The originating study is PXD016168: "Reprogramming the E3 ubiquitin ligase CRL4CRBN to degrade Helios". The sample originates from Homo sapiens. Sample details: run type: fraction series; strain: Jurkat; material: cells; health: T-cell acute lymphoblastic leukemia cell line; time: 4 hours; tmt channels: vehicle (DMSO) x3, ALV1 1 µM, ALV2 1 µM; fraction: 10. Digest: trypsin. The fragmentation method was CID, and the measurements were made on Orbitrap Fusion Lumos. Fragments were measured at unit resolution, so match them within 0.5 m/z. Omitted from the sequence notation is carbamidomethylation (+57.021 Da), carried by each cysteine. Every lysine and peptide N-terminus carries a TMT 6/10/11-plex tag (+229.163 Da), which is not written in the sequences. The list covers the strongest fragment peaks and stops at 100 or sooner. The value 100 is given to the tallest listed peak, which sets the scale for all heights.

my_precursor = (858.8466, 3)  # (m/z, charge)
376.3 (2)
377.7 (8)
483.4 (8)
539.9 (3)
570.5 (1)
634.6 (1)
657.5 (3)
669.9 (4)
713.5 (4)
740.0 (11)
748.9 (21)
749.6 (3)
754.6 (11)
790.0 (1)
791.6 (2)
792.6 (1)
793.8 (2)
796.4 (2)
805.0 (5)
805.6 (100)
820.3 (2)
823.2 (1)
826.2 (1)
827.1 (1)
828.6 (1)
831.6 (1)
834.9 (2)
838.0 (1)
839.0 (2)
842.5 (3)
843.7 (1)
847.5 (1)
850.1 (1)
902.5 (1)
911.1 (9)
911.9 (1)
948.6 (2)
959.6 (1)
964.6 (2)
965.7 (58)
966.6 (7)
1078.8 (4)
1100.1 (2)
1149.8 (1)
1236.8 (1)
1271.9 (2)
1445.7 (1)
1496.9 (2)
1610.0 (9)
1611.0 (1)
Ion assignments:
377.7 y5^2
483.4 y7^2
539.9 y8^2
657.5 y4
669.9 b10^2
713.5 b11^2
740.0 b12-H2O^2
748.9 b12^2
754.6 y5
796.4 b13-H2O^2
805.6 b13^2
842.5 b4
843.7 b4 13C
911.1 b15^2
965.7 y7
966.6 y7 13C
1078.8 y8
1236.8 y10
1496.9 b12
1610.0 b13
1611.0 b13 13C
Candidates, best first: {"KPSAAPEAGASALPNPPALK": "99%"}
PTMs: only the fixed ones | Monoisotopic mass: 2573.5150 Da | Precursor error: +1.2 ppm | Matched intensity: 85% | Bonds covered: 7 of 19 | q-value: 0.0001 | Organism: Homo sapiens